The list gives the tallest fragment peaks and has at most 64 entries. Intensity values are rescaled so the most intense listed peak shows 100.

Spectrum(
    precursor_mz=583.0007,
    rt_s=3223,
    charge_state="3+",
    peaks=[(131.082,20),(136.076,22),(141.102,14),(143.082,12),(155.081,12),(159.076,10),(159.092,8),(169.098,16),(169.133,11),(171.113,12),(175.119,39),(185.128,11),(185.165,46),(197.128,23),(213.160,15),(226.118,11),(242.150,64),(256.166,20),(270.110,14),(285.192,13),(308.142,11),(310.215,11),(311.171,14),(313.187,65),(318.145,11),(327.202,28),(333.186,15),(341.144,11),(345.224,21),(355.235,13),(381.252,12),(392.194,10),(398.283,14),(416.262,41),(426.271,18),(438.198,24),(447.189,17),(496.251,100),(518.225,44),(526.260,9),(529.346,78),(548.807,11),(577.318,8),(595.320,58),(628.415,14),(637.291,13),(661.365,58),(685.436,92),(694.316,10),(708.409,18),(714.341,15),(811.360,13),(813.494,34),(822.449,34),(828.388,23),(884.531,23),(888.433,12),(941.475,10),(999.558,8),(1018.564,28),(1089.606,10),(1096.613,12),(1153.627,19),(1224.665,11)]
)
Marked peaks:
- internal PA-CO, 141.102
- b2, 143.082
- internal GP, 155.081
- internal PA, 169.098
- internal AV, 171.113
- y1, 175.119
- internal AL, 185.128
- internal VL-CO, 185.165
- internal VL, 213.160
- internal PAG, 226.118
- b3, 242.150
- internal LAA, 256.166
- internal GPD, 270.110
- a4, 285.192
- b4, 313.187
- internal AGPD, 341.144
- y3, 345.224
- internal AVAL, 355.235
- internal VALP, 381.252
- y4, 416.262
- b5, 426.271
- internal PAGPD, 438.198
- y5, 529.346
- y11²⁺, 548.807
- y12²⁺, 577.318
- y6, 628.415
- y14²⁺, 661.365
- y7, 685.436
- y8, 813.494
- y9, 884.531
- y10, 999.558
- y11, 1096.613
- y12, 1153.627
- y13, 1224.665
Proposed peptide: AAVALPAGPDAQGVLAAVR
Chance of being right: 99%
Modified residues: none
Calculated monoisotopic mass: 1745.9788 Da
Matched intensity: 58%
Bond coverage: 16 of 18
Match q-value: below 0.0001
From protein: L-cysteine:1D-myo-inositol 2-amino-2-deoxy-alpha-D-glucopyranoside ligase (mshC, Q0RLV2)
Protein positions: 313-331
Taxon: Frankia alni
Order taken from the database: A17-V18

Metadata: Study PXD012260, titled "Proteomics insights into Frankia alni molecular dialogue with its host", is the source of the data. Material from Frankia alni ACN14a was analysed. Proteolytic enzyme: trypsin. MS/MS acquired on Q Exactive.